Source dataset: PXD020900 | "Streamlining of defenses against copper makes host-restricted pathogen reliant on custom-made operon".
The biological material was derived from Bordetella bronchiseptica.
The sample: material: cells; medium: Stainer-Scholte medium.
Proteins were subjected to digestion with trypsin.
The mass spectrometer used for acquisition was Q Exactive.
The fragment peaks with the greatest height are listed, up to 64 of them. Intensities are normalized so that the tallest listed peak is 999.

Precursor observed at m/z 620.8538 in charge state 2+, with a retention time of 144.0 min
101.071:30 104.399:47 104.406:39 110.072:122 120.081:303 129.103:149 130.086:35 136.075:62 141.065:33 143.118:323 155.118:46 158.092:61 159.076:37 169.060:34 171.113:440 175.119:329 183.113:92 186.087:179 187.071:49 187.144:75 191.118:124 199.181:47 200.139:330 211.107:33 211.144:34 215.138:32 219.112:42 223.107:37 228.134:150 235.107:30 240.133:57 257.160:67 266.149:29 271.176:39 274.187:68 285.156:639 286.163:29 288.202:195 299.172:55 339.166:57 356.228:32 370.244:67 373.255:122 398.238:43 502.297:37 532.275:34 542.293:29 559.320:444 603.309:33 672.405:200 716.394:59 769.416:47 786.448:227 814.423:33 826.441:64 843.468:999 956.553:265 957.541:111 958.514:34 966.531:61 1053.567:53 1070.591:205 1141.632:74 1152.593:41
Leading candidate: VANLGNLGEVVR, 99%
Mods: none
Cleavages seen: 11 of 11
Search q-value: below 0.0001
Precursor neutral mass: 1239.693 Da
Residues whose order the peaks leave open: none
Annotated peaks: 143.118 a2+; 158.092 y1-NH3+; 159.076 internal-GE-CO; 169.060 internal-GE-H2O; 171.113 b2+; 175.119 y1+; 186.087 internal-AN; 187.071 internal-GE; 200.139 internal-NL-CO; 228.134 internal-NL; 257.160 a3+; 274.187 y2+; 285.156 b3+; 299.172 internal-ANL; 356.228 y3-NH3+; 370.244 a4+; 373.255 y3+; 398.238 b4+; 502.297 y4+; 542.293 y5-NH3+; 559.320 y5+; 672.405 y6+; 769.416 y7-NH3+; 786.448 y7+; 826.441 y8-NH3+; 843.468 y8+; 956.553 y9+; 1053.567 y10-NH3+; 1070.591 y10+; 1141.632 y11+